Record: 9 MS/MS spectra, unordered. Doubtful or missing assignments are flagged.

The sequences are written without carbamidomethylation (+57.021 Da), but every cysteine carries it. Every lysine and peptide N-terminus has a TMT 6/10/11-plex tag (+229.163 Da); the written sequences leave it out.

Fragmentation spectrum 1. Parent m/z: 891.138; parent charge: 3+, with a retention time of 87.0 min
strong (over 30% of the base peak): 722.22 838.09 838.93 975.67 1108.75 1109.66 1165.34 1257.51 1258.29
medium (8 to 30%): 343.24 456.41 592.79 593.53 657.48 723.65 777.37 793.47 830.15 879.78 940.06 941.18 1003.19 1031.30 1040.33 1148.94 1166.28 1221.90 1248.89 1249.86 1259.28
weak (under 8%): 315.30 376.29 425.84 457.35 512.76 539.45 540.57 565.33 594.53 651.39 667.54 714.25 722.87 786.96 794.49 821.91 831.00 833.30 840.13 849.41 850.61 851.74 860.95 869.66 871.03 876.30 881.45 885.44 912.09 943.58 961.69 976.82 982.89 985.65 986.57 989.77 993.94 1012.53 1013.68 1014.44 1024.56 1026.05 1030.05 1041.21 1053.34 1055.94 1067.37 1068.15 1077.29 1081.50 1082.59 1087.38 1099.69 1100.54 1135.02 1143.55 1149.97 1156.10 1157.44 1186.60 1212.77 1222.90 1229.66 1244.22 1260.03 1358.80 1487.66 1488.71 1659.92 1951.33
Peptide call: IIHEAGYSEEECKQYK (secure)
Theoretical neutral mass: 2670.3932 Da; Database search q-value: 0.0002; From protein: Guanine nucleotide-binding protein G(i) subunit alpha-1 (GNAI1, P63096); Position in protein: 55-70; Stretches of unproven order: S8-E9
Peak assignments: y1+ at 376.29, y2+ at 539.45, y3+ at 667.54, y4+ at 1024.56, y5++ at 592.79, y6++ at 657.48, y9++ at 830.15, y11++ at 940.06, y12++ at 975.67, y13++ at 1040.33, y14++ at 1108.75, y15++ at 1165.34, b1+ at 343.24, b2+ at 456.41, b3+ at 593.53, b5+ at 793.47, b6+ at 850.61, b6++ at 425.84, b7+ at 1013.68, b9+ at 1229.66, b10+ at 1358.80, b11+ at 1487.66, b13++ at 1003.19, b15++ at 1148.94, b8-H2O+ at 1082.59, a1+ at 315.30, a3+ at 565.33, b4+ or y7++ at 722.22, y15+++ or y8-H2O++ at 777.37, y13-H2O++ or y13-NH3++ at 1031.30, y2+ iso1 at 540.57, b3+ iso1 at 594.53, b5+ iso1 at 794.49

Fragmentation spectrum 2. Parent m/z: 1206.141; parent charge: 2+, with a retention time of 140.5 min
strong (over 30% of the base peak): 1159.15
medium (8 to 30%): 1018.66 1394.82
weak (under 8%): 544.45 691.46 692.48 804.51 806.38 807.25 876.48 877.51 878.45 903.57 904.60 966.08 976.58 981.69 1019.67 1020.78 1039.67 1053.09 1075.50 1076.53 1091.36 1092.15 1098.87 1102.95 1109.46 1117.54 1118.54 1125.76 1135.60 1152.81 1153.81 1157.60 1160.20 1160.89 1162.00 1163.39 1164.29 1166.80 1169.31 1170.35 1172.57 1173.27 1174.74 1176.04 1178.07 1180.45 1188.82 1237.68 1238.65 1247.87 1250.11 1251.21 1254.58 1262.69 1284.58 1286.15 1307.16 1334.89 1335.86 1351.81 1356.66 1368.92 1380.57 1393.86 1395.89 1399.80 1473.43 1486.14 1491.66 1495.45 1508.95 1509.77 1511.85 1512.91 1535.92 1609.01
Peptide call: VSQFLVDGVCTVANCVGK (probable)
Theoretical neutral mass: 2410.2754 Da; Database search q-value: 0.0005; From protein: Spartin (SPART, Q8N0X7); Position in protein: 490-507; Stretches of unproven order: V1-V6, G8-V9, C10-V12, A13-N14, C15-K18
Peak assignments: y4+ at 692.48, y6+ at 877.51, y11+ at 1393.86, y12+ at 1508.95, b6+ at 903.57, b7+ at 1018.66, b9+ at 1174.74, y6+ iso1 at 878.45, b6+ iso1 at 904.60, b7+ iso1 at 1019.67, y12+ iso1 at 1509.77

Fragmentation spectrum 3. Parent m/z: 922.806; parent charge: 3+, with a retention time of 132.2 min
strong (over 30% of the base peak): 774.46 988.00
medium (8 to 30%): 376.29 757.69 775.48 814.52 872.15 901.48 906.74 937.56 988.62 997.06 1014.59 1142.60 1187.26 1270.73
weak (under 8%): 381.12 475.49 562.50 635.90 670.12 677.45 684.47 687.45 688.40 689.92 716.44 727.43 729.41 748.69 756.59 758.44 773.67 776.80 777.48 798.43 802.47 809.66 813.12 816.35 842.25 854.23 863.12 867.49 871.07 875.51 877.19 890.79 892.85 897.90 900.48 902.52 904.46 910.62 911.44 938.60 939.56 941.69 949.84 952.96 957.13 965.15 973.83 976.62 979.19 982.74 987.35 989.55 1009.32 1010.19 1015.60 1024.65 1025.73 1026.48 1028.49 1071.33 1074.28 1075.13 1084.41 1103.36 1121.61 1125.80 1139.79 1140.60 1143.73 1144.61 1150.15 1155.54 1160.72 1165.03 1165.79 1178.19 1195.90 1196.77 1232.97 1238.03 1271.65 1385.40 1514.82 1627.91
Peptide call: ESQIDVLQQDELDSYPDSVK (secure)
Theoretical neutral mass: 2765.4013 Da; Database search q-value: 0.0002; From protein: Nectin-3 (NECTIN3, Q9NQS3); Position in protein: 452-471; Stretches of unproven order: E1-I4, D10-E11
Peak assignments: y1+ at 376.29, y2+ at 475.49, y3+ at 562.50, y4+ at 677.45, y5+ at 774.46, y6+ at 937.56, y7+ at 1024.65, y12++ at 813.12, b4+ at 687.45, b5+ at 802.47, b6+ at 901.48, b7+ at 1014.59, b8+ at 1142.60, b9+ at 1270.73, b11+ at 1514.82, b11++ at 757.69, b12+ at 1627.91, b12++ at 814.52, b13++ at 872.15, b15++ at 997.06, y8-H2O+ at 1121.61, b14-H2O++ at 906.74, b15-H2O++ at 988.00, b19-H2O++ at 1187.26, b4+ iso1 at 688.40, y5+ iso1 at 775.48, b6+ iso1 at 902.52, y6+ iso1 at 938.60, b7+ iso1 at 1015.60, y7+ iso1 at 1025.73, b8+ iso1 at 1143.73, b9+ iso1 at 1271.65

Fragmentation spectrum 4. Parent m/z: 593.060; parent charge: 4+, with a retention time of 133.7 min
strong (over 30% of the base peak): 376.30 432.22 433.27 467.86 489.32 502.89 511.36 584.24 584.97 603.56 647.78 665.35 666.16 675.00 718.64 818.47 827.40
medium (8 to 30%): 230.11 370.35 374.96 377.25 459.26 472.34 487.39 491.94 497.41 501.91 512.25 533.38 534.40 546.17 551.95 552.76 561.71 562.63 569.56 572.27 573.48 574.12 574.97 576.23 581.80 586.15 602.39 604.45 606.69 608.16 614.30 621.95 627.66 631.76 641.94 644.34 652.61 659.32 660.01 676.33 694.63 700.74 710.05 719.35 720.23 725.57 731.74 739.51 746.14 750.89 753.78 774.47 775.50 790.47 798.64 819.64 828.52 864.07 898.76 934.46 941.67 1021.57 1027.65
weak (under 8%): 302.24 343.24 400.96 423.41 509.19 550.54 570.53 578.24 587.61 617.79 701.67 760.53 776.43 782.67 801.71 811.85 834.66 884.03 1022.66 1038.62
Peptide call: GPAFNM[+15.9949]ASPESDFGINLK (secure)
Theoretical neutral mass: 2368.2139 Da; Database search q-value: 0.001; From protein: Neuroblast differentiation-associated protein AHNAK (AHNAK, Q09666); Position in protein: 5545-5562; Stretches of unproven order: G1-F4, N5-A7, P9-D12, F13-I15
Peak assignments: y1+ at 376.30, y2+ at 489.32, y3+ at 603.56, y10++ at 675.00, y11++ at 718.64, b4+ at 602.39, b7+ at 934.46, b8+ at 1021.57, b12++ at 725.57, b15++ at 884.03, b14-H2O++ or y13-H2O++ at 818.47, y13++ or b14++ at 827.40, y1+ iso1 at 377.25, y3+ iso1 at 604.45, b8+ iso1 at 1022.66

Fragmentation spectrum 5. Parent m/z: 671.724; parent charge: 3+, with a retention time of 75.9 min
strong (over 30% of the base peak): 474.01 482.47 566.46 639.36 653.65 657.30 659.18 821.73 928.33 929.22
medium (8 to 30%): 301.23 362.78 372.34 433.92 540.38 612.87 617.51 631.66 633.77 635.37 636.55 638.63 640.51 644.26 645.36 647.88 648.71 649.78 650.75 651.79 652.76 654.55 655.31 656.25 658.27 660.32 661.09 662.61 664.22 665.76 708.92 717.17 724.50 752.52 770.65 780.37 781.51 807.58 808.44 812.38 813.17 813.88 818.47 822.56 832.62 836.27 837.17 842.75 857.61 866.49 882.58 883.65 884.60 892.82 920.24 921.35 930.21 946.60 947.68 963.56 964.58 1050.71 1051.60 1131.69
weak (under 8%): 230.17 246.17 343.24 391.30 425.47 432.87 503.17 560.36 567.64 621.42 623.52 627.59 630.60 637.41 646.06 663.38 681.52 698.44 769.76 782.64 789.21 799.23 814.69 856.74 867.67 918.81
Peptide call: AAPALAGTPAPPAGAARPAR (secure)
Theoretical neutral mass: 2012.1482 Da; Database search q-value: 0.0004; From protein: Voltage-dependent calcium channel beta subunit-associated regulatory protein (CBARP, Q8N350); Position in protein: 594-613; Stretches of unproven order: P3-A4, P9-A10, P12-A13, G14-R17
Peak assignments: y2+ at 246.17, y3+ at 343.24, y7+ at 698.44, y9+ at 866.49, y9++ at 433.92, y10+ at 963.56, y10++ at 482.47, y12+ at 1131.69, y12++ at 566.46, y14++ at 645.36, y18++ at 821.73, b1+ at 301.23, b2+ at 372.34, b4+ at 540.38, b5+ at 653.65, b6+ at 724.50, b7+ at 781.51, b8+ at 882.58, b10+ at 1050.71, b17++ at 836.27, b19++ at 920.24, b5+ iso1 at 654.55, b7+ iso1 at 782.64, y9+ iso1 at 867.67, b8+ iso1 at 883.65, b10+ iso1 at 1051.60

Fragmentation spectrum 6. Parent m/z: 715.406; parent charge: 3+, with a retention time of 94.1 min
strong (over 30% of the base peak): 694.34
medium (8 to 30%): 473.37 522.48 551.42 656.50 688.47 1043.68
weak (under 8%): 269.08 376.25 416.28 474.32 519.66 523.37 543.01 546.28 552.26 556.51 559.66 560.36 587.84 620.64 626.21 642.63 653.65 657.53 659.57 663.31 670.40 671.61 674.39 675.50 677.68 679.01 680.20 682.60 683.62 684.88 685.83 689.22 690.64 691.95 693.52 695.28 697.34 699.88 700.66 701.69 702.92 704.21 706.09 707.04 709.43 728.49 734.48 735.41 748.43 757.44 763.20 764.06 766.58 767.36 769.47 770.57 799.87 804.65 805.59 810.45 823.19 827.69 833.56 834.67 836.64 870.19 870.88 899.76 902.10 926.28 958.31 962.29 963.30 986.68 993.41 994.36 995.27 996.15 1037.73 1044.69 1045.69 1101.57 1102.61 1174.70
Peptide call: LKMPDMHVNM[+15.9949]PK (secure)
Theoretical neutral mass: 2143.1924 Da; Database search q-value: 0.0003; From protein: Neuroblast differentiation-associated protein AHNAK (AHNAK, Q09666); Position in protein: 3281-3292; Stretches of unproven order: L1-K2, M3-D5, M6-H7, P11-K12
Peak assignments: y2+ at 473.37, y4+ at 734.48, y5+ at 833.56, y7+ at 1101.57, y7++ at 551.42, b2+ at 700.66, b5+ at 1043.68, b5++ at 522.48, b7++ at 656.50, b8++ at 706.09, b9++ at 763.20, b10++ at 836.64, y2+ iso1 at 474.32, b2+ iso1 at 701.69, y4+ iso1 at 735.41, y5+ iso1 at 834.67, b5+ iso1 at 1044.69, y7+ iso1 at 1102.61

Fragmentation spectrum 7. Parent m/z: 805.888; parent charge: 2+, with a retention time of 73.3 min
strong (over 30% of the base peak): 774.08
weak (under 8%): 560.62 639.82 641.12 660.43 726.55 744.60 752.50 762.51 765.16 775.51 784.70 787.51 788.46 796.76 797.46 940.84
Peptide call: EEATM[+15.9949]ANEALMR (uncertain); or EEATMANEALM[+15.9949]R (outside chance)
Localization is not certain.
Peak assignments for the first candidate: y7-NH3+ at 787.51

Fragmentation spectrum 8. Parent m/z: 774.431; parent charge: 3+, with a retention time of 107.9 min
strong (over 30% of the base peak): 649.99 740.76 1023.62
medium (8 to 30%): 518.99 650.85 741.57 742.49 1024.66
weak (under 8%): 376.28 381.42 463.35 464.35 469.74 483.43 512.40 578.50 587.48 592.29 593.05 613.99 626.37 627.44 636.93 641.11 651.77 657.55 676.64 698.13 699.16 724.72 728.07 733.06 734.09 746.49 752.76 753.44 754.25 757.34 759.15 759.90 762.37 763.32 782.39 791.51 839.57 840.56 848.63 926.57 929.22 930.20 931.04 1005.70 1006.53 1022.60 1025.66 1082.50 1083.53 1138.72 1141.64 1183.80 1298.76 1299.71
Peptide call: KSSGFAFDPSVNYSK (secure)
Theoretical neutral mass: 2320.2672 Da; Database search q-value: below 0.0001; From protein: E3 ubiquitin-protein ligase TRIM22 (TRIM22, Q8IYM9); Position in protein: 382-396; Stretches of unproven order: K1-F5, P9-V11, S14-K15
Peak assignments: y2+ at 463.35, y3+ at 626.37, y7+ at 1023.62, y7++ at 512.40, b5++ at 483.43, b6++ at 518.99, b7++ at 592.29, b8+ at 1298.76, b8++ at 649.99, b11++ at 791.51, b12++ at 848.63, b13++ at 930.20, y7-NH3+ at 1006.53, b10-H2O++ at 733.06, y2+ iso1 at 464.35, y3+ iso1 at 627.44, y7+ iso1 at 1024.66, b8+ iso1 at 1299.71

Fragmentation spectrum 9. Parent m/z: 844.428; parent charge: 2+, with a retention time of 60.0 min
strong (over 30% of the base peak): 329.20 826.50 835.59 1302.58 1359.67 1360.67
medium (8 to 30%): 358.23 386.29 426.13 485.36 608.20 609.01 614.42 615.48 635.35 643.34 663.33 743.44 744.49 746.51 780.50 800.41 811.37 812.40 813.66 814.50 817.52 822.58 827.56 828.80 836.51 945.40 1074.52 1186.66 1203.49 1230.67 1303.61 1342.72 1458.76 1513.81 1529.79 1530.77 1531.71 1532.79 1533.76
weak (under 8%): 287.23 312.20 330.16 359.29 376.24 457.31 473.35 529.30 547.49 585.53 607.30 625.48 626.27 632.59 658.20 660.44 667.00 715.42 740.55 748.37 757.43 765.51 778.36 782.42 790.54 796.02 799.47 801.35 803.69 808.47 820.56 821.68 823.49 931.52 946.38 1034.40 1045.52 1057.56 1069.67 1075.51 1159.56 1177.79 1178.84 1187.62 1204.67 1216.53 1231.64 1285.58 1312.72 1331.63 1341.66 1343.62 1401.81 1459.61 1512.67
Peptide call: GVVEETSNNAEPGR (secure)
Theoretical neutral mass: 1686.8376 Da; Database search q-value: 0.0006; From protein: Bridge-like lipid transfer protein family member 1 (BLTP1, Q2LD37); Position in protein: 1772-1785; Stretches of unproven order: T6-S7, P12-G13
Peak assignments: y3+ at 329.20, y5+ at 529.30, y6+ at 643.34, y7+ at 757.43, y9+ at 945.40, y9++ at 473.35, y10+ at 1074.52, y11+ at 1203.49, y12+ at 1302.58, y13+ at 1401.81, b1+ at 287.23, b2+ at 386.29, b3+ at 485.36, b4+ at 614.42, b5+ at 743.44, b7+ at 931.52, b8+ at 1045.52, b9+ at 1159.56, b10+ at 1230.67, b11+ at 1359.67, b13+ at 1513.81, y3-NH3+ at 312.20, y10-NH3+ at 1057.56, y12-NH3+ at 1285.58, b6-H2O+ at 826.50, b11-H2O+ at 1341.66, b11-NH3+ at 1342.72, a2+ at 358.23, a3+ at 457.31, a5+ at 715.42, p-H2O++ at 835.59, b6-H2O+ iso1 at 827.56, y9+ iso1 at 946.38, y10+ iso1 at 1075.51, y11+ iso1 at 1204.67, b10+ iso1 at 1231.64, y12+ iso1 at 1303.61, b11-NH3+ iso1 at 1343.62, b11+ iso1 at 1360.67

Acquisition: Origin (species): Homo sapiens. The proteins were cleaved with trypsin. Data were collected with CID fragmentation on Orbitrap Fusion. The fragment scans are low resolution (about ±0.5 m/z).